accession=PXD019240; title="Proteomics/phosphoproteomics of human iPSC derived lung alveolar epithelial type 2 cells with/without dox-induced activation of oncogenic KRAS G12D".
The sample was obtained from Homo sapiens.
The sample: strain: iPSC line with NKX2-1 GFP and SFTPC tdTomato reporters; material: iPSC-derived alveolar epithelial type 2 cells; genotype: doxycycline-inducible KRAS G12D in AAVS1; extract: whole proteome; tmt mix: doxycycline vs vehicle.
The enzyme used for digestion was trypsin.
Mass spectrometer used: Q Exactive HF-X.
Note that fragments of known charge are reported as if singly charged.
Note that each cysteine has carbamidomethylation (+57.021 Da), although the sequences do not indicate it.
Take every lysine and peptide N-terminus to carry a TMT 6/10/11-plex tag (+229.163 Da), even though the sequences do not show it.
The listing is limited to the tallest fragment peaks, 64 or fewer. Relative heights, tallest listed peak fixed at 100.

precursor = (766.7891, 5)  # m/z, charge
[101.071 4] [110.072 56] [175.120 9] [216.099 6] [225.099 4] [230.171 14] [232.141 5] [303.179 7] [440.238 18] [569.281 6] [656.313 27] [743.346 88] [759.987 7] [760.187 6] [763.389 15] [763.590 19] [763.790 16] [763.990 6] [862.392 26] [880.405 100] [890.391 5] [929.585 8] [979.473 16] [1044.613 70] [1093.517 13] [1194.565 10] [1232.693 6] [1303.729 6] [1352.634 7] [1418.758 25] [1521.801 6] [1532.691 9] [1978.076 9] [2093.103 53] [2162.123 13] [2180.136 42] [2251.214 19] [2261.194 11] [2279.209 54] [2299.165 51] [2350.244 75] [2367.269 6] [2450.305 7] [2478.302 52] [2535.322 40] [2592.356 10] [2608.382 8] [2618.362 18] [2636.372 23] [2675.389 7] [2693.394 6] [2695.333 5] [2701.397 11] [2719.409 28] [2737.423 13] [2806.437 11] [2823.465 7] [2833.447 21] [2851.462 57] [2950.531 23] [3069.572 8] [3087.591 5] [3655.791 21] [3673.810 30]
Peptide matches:
1. NVKEDSTADDSKDSVAQGTTNVHSSEHAGR (0.99)
Chemical formula: C148[13C]12H260N45[15N]3O60
Monoisotopic mass: 3828.9083 Da
Error: +0.2 ppm
Matched intensity: 88%
Protein match: Proliferation marker protein Ki-67 (MKI67, P46013)
Position in protein: 161-190
Taxon: Homo sapiens
Measured neutral mass: 3828.909 Da
What each peak is:
- 101.07: imm(Q)
- 110.07: imm(H)
- 175.12: y1+
- 216.10: internal TN
- 225.10: internal HS
- 230.17: whole tag
- 232.14: y2+
- 303.18: y3+
- 440.24: y4+
- 569.28: y5+
- 656.31: y6+
- 743.35: y7+
- 763.39: precursor-NH3^5
- 763.59: precursor-NH3^5 iso1
- 763.79: precursor-NH3^5 iso2
- 763.99: precursor-NH3^5 iso3
- 862.39: y8-H2O+
- 880.41: y8+
- 929.59: b4+
- 979.47: y9+
- 1044.61: b5+
- 1093.52: y10+
- 1194.57: y11+
- 1232.69: b7+
- 1303.73: b8+
- 1352.63: y13+
- 1418.76: b9+
- 1978.08: b12+
- 2093.10: b13+
- 2162.12: b14-H2O+
- 2180.14: b14+
- 2251.21: a15+
- 2261.19: b15-H2O+
- 2279.21: b15+
- 2350.24: b16+
- 2450.31: a17+
- 2478.30: b17+
- 2535.32: b18+
- 2608.38: a19+
- 2618.36: b19-H2O+
- 2636.37: b19+
- 2719.41: b20-H2O+
- 2737.42: b20+
- 2823.47: a21+
- 2833.45: b21-H2O+
- 2851.46: b21+
- 2950.53: b22+
- 3069.57: b23-H2O+
- 3087.59: b23+
- 3655.79: b29+